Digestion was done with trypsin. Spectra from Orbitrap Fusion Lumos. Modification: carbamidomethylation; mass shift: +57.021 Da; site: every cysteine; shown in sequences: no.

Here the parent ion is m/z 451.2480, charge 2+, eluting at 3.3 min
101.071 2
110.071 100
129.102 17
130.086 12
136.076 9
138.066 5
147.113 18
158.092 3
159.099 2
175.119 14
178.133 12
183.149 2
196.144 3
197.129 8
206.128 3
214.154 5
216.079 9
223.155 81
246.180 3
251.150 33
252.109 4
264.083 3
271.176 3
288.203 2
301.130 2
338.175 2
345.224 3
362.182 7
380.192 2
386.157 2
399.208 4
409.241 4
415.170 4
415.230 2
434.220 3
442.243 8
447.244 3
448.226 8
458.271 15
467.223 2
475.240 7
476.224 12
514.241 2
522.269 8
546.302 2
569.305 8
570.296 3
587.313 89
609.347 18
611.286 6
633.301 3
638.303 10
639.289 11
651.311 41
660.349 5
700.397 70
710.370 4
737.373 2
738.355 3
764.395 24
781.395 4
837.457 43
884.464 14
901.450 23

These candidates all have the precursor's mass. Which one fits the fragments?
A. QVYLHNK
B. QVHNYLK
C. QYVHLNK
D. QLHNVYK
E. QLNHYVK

Choose E, QLNHYVK. Matched b and y ions by option: 1 for A, 1 for B, 1 for C, 3 for D and 5 for E.

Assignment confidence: 0.99
What each peak is:
147.113	y1
246.180	y2
409.241	y3
546.302	y4
660.349	y5
129.102	y1-H2O
130.086	y1-NH3
475.240	b4-H2O
476.224	b4-NH3
638.303	b5-H2O
639.289	b5-NH3
737.373	b6-H2O
738.355	b6-NH3
101.071	a1
214.154	a2
442.243	p-H2O++
415.170	internal NHY
514.241	internal NHYV
110.071	H immonium
136.076	Y immonium
Apparently also in the isolation window: HIESM[+15.9949]IR (2+, m/z 451.23): y1 175.119, b2 251.150, y2 288.203, b3 380.192, b4 467.223, y4 522.269, y5 651.311, y6 764.395